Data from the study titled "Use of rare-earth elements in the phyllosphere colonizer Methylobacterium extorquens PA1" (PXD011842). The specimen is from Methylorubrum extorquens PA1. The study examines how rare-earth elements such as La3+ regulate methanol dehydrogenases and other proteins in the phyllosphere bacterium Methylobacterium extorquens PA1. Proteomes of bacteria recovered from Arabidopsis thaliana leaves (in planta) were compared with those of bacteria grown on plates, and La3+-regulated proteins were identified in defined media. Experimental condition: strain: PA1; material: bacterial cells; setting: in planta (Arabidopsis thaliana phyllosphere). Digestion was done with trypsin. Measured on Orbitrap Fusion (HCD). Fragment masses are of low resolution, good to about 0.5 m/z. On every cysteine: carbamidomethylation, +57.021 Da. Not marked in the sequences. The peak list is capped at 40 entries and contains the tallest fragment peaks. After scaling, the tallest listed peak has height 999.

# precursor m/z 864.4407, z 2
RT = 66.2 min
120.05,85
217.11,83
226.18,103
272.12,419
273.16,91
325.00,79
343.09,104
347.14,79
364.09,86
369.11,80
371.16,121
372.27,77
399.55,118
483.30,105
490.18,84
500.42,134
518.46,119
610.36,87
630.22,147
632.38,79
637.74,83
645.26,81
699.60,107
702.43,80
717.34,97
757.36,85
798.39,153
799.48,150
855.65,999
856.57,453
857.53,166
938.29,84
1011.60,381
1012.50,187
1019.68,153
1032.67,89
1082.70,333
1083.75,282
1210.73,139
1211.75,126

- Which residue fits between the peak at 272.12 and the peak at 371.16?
  The two peaks differ by 99.04; this matches valine (V), residue mass 99.07.

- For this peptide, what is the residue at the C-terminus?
  Arginine, written R.

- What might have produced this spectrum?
  TDTSLQAGVGPGSWVPR
How sure: 99%
Other possibilities: -

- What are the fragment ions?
  217.11 b2; 272.12 y2; 371.16 y3; 490.18 a5; 500.42 b5-H2O; 518.46 b5; 717.34 b7; 757.36 b8-NH3; 798.39 y7; 1011.60 y10; 1012.50 y10 isotope; 1082.70 y11; 1083.75 y11 isotope; 1210.73 y12; 1211.75 y12 isotope

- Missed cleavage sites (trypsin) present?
  Zero.